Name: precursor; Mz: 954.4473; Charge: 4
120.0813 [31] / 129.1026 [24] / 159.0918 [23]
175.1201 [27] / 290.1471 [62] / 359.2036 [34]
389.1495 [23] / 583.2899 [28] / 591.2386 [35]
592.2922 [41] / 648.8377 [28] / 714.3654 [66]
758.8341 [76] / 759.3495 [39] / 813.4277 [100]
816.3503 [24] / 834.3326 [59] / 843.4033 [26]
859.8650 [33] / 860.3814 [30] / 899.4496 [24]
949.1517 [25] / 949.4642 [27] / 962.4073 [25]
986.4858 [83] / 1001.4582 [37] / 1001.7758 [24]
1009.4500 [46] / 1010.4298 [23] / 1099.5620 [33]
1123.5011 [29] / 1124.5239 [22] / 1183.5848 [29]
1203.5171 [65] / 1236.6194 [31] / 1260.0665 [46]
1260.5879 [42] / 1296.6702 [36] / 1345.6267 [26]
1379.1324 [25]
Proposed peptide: IMRPTDVPDTGLLC[Carbamidomethyl]DLLWSDPDKDVQGWGEN[Deamidated]DR
How sure: fairly confident
Elemental formula: C164H252N44O57S2
Share of listed intensity explained: 64%
Species: Homo sapiens
Precursor neutral mass: 3813.760 Da
Residues whose order the peaks leave open: I1-D6, P8-G11, D15-L16, L17-W18, P21-V25, G27-W28, G29-N31
Assignments:
175.1201  y1
290.1471  y2
591.2386  y5
834.3326  y7
962.4073  y8
758.8341  y13++
816.3503  y14++
859.8650  y15++
1009.4500  y17++
1123.5011  y19++
1203.5171  y20++
1260.0665  y21++
1001.4582  y26+++
714.3654  b6
813.4277  b7
1183.5848  b11
592.2922  b11++
1296.6702  b12
648.8377  b12++
899.4496  b16++
583.2899  b11-H2O++
389.1495  LC[Carbamidomethyl]D internal
159.0918  immonium W

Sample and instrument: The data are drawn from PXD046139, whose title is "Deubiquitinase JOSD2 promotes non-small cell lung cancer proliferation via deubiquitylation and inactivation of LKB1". Sample origin: Homo sapiens. The study asks how the deubiquitinase JOSD2 promotes non-small cell lung cancer growth, and it identifies LKB1 as a substrate whose kinase activity JOSD2 suppresses. Conditions of this sample: material: cell lysate affinity pull-down. The digest was prepared with trypsin. The instrument in this experiment was Q Exactive Plus; ions were fragmented by HCD.